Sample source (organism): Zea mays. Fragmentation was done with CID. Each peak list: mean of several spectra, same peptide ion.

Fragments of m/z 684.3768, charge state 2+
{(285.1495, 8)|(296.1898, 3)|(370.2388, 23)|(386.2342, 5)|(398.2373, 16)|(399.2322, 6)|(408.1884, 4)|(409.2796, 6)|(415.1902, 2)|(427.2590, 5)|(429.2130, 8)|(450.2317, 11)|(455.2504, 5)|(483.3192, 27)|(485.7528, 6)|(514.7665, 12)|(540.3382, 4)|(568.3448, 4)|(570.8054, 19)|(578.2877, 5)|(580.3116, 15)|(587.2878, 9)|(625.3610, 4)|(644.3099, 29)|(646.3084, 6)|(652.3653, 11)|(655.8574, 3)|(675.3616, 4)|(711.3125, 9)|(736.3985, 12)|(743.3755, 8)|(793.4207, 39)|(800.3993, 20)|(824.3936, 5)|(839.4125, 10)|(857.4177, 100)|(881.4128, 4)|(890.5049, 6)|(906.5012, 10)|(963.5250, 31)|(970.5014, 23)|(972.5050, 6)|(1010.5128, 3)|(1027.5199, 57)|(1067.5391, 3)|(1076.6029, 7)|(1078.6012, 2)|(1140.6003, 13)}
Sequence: GGILGLGGVGHM(+15.99)GVK
Reliability: 99%
Modified residues: oxidation on M12
Formula: C59H102N18O17S
Intensity explained: 78%
Bond coverage: 10 of 14
Source protein: Probable cinnamyl alcohol dehydrogenase (CAD, O24562)
Residues: 184-198
Species: Zea mays
Stretches of unproven order: G2-I3, M12-K15
Peak labels: 285.1495 internal-GLGG | 370.2388 a5+ | 386.2342 y4-CH4SO+ | 398.2373 b5+ | 429.2130 y9++ | 450.2317 y4+ | 485.7528 y10++ | 570.8054 y12++ | 580.3116 y6-CH4SO+ | 587.2878 y5+ | 625.3610 b8+ | 644.3099 y6+ | 652.3653 parent-CH4SO++ | 655.8574 y14++ | 675.3616 parent-H2O++ | 736.3985 y8-CH4SO+ | 743.3755 y7+ | 793.4207 y9-CH4SO+ | 800.3993 y8+ | 857.4177 y9+ | 906.5012 y10-CH4SO+ | 963.5250 y11-CH4SO+ | 970.5014 y10+ | 1027.5199 y11+ | 1076.6029 y12-CH4SO+ | 1140.6003 y12+